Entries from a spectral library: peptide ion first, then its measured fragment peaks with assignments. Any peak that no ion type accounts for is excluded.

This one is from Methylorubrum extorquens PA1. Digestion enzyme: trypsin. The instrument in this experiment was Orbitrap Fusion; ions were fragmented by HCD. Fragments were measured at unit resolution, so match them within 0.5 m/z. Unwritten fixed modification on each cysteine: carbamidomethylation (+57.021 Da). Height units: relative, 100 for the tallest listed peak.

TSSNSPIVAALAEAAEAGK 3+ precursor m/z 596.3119
129.1 42 y1-H2O
275.1 40 y3
429.1 57 b9++
464.7 43 b10++
475.2 32 y5
546.2 49 y6
574.2 17 b6
590.4 100 precursor-H2O+++
675.4 20 y7
687.4 24 b7
746.5 81 y8
747.4 47 y8 isotope
768.4 27 b8-H2O
859.5 24 y9
928.6 15 b10
Confidence: very strong, 99%

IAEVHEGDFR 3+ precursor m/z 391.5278
110.2 13 H immonium
157.1 13 a2 or y1-H2O
167.1 10 b2-H2O
175.1 11 y1
185.2 4 b2
207.1 8 b4++
322.1 100 y2
380.7 38 y6++
430.3 9 y7++
437.2 5 y3
438.2 2 y3 isotope
485.9 8 y8-H2O++
494.3 18 y4
495.3 4 y4 isotope
530.4 6 y9++
623.3 32 y5
624.3 14 y5 isotope
760.4 18 y6
761.5 10 y6 isotope
Confidence: very strong, 99%

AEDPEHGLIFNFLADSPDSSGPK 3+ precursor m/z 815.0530
120.3 49 F immonium
201.0 26 b2
475.0 31 y5
612.6 27 b11++
686.2 83 b12++
687.4 100 y7
688.4 18 y7 isotope
774.3 48 y8
797.7 18 y15++
809.0 81 precursor-H2O+++
889.5 74 y9
890.4 37 y9 isotope
960.3 86 y10
1223.6 27 b11
Confidence: very strong, 99%

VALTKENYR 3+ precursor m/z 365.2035
136.1 6 Y immonium
143.1 47 a2
157.1 62 y1-H2O
171.2 14 b2
175.1 21 y1
355.2 43 y5++
396.8 22 y6-H2O++
405.9 43 y6++
452.2 24 y3
462.3 19 y7++
498.1 20 y8++
581.3 100 y4
582.3 35 y4 isotope
709.4 38 y5
710.4 20 y5 isotope
810.4 38 y6
Confidence: very strong, 99%